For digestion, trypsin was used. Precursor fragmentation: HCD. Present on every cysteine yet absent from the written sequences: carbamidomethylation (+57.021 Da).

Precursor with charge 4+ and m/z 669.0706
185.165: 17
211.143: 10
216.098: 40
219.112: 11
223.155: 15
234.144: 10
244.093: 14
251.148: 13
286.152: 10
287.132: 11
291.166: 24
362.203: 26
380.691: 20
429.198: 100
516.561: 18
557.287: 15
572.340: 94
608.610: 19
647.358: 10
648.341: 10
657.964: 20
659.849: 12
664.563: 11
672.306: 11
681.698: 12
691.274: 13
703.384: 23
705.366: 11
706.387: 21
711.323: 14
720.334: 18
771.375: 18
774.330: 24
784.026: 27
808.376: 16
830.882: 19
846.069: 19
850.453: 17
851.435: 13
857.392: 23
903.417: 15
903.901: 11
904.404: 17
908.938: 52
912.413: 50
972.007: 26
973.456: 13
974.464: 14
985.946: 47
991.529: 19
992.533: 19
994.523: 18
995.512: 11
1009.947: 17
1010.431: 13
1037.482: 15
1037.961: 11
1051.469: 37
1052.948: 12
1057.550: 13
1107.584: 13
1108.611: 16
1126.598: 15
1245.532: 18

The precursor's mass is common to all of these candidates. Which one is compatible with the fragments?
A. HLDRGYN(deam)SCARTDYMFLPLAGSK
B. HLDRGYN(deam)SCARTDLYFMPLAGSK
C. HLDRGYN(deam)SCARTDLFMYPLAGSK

Option B. Totals of matched b and y ions: 14 for A, 20 for B and 16 for C.

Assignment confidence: confident
Peak assignments:
| m/z | ion |
|---|---|
| 234.144 | y(2) +SK |
| 291.166 | y(3) +G |
| 362.203 | y(4) +A |
| 572.340 | y(6) +PL |
| 703.384 | y(7) +M |
| 850.453 | y(8) +F |
| 1126.598 | y(10) +LY |
| 908.938 | y(16)^2 |
| 808.376 | y(21)^3 |
| 846.069 | y(22)^3 +L |
| 251.148 | b(2) +HL |
| 857.392 | b(7) |
| 429.198 | b(7)^2 |
| 774.330 | b(13)^2 |
| 516.561 | b(13)^3 |
| 830.882 | b(14)^2 +L |
| 912.413 | b(15)^2 +Y |
| 608.610 | b(15)^3 |
| 985.946 | b(16)^2 +F |
| 1051.469 | b(17)^2 +M |
| 995.512 | y(9)-H2O |
| 903.417 | b(15)-H2O^2 |
| 903.901 | b(15)-NH3^2 |
| 223.155 | a(2) |
| 664.563 | precursor-H2O^4 |
| 211.143 | int. PL |
| 216.098 | int. AGS |
| 904.404 | b(15)-NH3^2+i |